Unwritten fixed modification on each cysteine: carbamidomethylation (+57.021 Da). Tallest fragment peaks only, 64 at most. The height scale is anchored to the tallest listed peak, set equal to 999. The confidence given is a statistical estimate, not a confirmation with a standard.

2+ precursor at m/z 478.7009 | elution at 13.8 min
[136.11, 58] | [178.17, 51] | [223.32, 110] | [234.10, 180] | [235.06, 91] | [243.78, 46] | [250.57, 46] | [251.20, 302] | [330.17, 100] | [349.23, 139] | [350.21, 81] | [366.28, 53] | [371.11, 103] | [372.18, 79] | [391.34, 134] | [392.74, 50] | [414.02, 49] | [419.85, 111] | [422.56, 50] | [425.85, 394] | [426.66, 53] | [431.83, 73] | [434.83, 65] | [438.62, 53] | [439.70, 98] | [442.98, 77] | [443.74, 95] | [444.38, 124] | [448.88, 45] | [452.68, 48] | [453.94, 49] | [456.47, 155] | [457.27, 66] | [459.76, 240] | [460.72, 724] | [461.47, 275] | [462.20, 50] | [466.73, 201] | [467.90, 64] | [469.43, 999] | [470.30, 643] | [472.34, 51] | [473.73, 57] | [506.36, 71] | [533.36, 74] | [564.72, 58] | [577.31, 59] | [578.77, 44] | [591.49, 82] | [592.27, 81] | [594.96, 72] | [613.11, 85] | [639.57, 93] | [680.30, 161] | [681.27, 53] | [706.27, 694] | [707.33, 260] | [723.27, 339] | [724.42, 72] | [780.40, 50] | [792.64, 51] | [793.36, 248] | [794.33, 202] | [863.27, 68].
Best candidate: YSDNQDSK - 0.99
Modified residues: none | Chemical formula: C38H57N11O18 | Calculated mass: 955.3883 Da | Error: -1.1 ppm | Backbone bonds with an ion: 5 of 7 | Protein: D-alanine--D-alanine ligase (ddl, A0A6N2Z8H5) | Location: 412-419 | Species: Eubacterium limosum
Annotation:
234.10	y2
251.20	b2
349.23	y3
366.28	b3
462.20	b4-H2O
469.43	p-H2O++
706.27	y6
707.33	y6 M+1
723.27	b6
724.42	b6 M+1
793.36	y7

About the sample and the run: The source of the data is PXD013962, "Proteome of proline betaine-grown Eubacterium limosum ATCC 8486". In terms of species, the sample is from Eubacterium limosum. Conditions of this sample: strain: ATCC 8486; material: cells; medium: defined medium with 50 mM proline betaine; treatment: growth substrate proline betaine. Digestion was done with trypsin. Spectra from Orbitrap Fusion. Fragment tolerance: 0.5 m/z.